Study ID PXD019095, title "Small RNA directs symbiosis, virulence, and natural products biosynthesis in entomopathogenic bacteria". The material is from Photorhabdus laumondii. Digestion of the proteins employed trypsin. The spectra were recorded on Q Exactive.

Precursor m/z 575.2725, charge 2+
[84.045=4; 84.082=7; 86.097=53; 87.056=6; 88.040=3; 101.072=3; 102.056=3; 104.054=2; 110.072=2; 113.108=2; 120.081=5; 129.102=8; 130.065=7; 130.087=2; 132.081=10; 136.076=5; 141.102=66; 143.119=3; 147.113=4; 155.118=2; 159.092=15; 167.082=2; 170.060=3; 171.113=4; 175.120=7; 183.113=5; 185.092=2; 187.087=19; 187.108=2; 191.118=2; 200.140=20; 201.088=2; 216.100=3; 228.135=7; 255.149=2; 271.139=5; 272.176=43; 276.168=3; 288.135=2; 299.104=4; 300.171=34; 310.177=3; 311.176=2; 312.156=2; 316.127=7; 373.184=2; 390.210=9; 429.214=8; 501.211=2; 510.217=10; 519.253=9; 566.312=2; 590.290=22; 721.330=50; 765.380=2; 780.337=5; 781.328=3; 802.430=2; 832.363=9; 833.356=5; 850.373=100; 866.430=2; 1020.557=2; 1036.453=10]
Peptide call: LWEMAENTR, probability 99%
Modified residues: none | Chemical formula: C49H76N14O16S | Theoretical neutral mass: 1148.5284 Da | Explained intensity: 64% | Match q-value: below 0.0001 | Protein: Histidine ammonia-lyase (hutH, Q7N296) | Taxon: Photorhabdus laumondii | Observed mass: 1148.530 Da | Residues the ladder does not order: none
Assigned peaks: imm E-18 = 84.045; imm L/I = 86.097; imm N = 87.056; imm E = 102.056; imm M = 104.054; imm W = 159.092; y1 = 175.120; int AE = 201.088; int NT = 216.100; a2 = 272.176; y2 = 276.168; int WE-28 = 288.135; b2 = 300.171; int WE = 316.127; y3-17 = 373.184; y3 = 390.210; b3 = 429.214; y8-17^2 = 510.217; y4 = 519.253; y5 = 590.290; y6 = 721.330; y7-18 = 832.363; y7-18 iso1 = 833.356; y7 = 850.373; y8 = 1036.453